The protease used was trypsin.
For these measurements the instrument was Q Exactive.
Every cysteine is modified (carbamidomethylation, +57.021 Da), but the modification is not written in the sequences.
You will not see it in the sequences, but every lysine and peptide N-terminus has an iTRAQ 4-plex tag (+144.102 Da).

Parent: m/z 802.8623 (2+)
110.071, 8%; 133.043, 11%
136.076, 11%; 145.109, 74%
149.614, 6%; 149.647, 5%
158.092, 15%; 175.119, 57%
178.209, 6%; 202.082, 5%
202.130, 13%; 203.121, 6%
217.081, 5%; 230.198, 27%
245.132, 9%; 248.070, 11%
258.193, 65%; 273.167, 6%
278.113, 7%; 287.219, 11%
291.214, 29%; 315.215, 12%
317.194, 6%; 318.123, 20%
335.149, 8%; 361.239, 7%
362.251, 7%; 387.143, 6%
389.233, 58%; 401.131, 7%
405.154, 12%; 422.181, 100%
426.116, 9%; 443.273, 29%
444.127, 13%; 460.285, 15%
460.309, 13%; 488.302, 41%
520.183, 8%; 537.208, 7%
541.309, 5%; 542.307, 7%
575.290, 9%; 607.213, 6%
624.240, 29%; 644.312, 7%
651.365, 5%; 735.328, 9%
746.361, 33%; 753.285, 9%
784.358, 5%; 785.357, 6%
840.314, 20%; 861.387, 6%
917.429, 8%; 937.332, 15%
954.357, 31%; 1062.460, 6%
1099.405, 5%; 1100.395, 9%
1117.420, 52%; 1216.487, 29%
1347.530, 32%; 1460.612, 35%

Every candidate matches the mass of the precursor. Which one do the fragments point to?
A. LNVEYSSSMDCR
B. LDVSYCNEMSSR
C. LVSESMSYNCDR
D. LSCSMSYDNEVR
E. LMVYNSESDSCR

E = LMVYNSESDSCR. Compare the matched b and y ions: 4 for A, 3 for B, 3 for C, 3 for D and 15 for E.

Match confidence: 99%
Ion assignments: 175.119 = y1, 335.149 = y2, 422.181 = y3, 537.208 = y4, 624.240 = y5, 753.285 = y6, 840.314 = y7, 954.357 = y8, 1117.420 = y9, 1216.487 = y10, 1347.530 = y11, 258.193 = b1, 389.233 = b2, 488.302 = b3, 651.365 = b4, 158.092 = y1-NH3, 318.123 = y2-NH3, 405.154 = y3-NH3, 520.183 = y4-NH3, 607.213 = y5-NH3, 937.332 = y8-NH3, 1099.405 = y9-H2O, 1100.395 = y9-NH3, 230.198 = a1, 361.239 = a2, 460.309 = a3, 202.082 = int(NS), 217.081 = int(SE), 248.070 = int(SC), 278.113 = int(YN), 133.043 = C(cam) immonium, 136.076 = Y immonium, 145.109 = tag ion